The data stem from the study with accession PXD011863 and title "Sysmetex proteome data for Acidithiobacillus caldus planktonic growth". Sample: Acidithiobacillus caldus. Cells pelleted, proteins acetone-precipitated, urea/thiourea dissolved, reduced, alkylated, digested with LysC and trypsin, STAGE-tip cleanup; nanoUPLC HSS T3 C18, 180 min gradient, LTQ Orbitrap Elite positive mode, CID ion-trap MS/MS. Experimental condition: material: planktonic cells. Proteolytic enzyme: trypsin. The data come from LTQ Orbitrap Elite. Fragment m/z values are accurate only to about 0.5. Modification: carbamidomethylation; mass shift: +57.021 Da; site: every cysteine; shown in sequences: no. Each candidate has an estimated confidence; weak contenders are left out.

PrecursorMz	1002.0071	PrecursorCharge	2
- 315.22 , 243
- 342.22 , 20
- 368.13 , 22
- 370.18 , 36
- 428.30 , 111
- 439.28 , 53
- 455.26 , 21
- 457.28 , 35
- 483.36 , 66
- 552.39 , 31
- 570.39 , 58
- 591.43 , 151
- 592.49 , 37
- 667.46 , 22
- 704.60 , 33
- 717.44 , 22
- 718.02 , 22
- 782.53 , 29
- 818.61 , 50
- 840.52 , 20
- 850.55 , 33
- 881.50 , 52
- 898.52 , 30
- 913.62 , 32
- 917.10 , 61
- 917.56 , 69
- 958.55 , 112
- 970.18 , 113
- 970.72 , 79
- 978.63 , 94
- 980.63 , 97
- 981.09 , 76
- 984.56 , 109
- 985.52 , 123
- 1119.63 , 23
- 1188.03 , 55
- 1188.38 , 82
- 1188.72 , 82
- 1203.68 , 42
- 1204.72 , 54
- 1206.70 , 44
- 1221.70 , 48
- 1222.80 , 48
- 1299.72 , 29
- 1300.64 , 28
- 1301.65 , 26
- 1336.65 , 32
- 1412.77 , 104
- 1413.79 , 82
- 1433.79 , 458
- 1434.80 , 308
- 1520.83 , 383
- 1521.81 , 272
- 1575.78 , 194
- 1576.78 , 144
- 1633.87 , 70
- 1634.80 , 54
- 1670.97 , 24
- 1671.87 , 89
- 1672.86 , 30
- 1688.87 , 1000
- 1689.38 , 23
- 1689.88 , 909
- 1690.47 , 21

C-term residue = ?
Alanine (A).

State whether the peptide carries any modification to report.
Nope.

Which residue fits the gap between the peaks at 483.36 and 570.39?
Peak-to-peak difference 87.03; matches serine (S), residue mass 87.03.

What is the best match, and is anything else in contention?
AVAGAISPDGWCNIYIPKA 99%

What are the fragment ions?
1688.87 -> b16+; 1433.79 -> y12+; 1520.83 -> y13+; 1434.80 -> y12+ iso1; 1521.81 -> y13+ iso1; 315.22 -> y3+; 1575.78 -> b15+; 591.43 -> y5+; 1576.78 -> b15+ iso1; 428.30 -> y4+; 1412.77 -> b14+; 978.63 -> y8+; 1671.87 -> b16-NH3+; 1413.79 -> b14+ iso1; 1633.87 -> y14+; 483.36 -> b6+; 917.10 -> y17++; 570.39 -> b7+; 1634.80 -> y14+ iso1; 1204.72 -> y10-NH3+; 881.50 -> y16++; 818.61 -> y7+; 1221.70 -> y10+; 1203.68 -> y10-H2O+; 592.49 -> y5+ iso1; 370.18 -> b5+; 704.60 -> y6+; 1336.65 -> y11+; 552.39 -> b7-H2O+; 1672.86 -> b16-NH3+ iso1; 782.53 -> b9+; 1299.72 -> b13+; 1300.64 -> b13+ iso1; 1670.97 -> b16-H2O+; 667.46 -> b8+; 717.44 -> y12++; 342.22 -> a5+

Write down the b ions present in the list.
b5, b6, b7, b8, b9, b13, b14, b15 and b16.